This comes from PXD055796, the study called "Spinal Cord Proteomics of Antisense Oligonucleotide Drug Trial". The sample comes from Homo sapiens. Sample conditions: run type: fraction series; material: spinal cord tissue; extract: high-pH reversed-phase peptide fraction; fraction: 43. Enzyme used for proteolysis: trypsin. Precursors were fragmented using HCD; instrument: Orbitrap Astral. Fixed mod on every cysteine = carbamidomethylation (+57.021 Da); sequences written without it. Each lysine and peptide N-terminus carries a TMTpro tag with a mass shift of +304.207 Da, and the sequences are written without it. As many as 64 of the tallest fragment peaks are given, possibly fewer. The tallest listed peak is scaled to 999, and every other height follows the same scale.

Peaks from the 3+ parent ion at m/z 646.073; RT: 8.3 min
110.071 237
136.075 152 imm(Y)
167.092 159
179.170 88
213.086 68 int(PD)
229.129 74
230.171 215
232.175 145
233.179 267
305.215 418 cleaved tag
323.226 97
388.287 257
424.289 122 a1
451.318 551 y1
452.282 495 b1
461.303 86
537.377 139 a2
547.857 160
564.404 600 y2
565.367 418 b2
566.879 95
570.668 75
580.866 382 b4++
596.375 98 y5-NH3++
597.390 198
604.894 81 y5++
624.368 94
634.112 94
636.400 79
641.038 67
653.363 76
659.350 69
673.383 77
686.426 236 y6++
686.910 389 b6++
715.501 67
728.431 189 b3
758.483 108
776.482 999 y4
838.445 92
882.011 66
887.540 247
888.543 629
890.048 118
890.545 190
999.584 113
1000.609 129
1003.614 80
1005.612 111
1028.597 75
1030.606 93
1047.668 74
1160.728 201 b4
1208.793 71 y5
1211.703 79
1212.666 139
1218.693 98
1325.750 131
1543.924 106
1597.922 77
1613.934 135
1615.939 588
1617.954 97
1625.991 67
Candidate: FIYKPDLK (very high, 99%)
Formula: C75[13C]21H153N13[15N]6O21; Calculated mass: 1935.2015 Da; Intensity explained: 47%; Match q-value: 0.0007; Protein match: Fibrillin-1 (FBN1, P35555); Location: 796-803; Precursor neutral mass: 1935.197 Da; Specificity: one end was not made by the enzyme; Order not shown by the fragments: P5-D6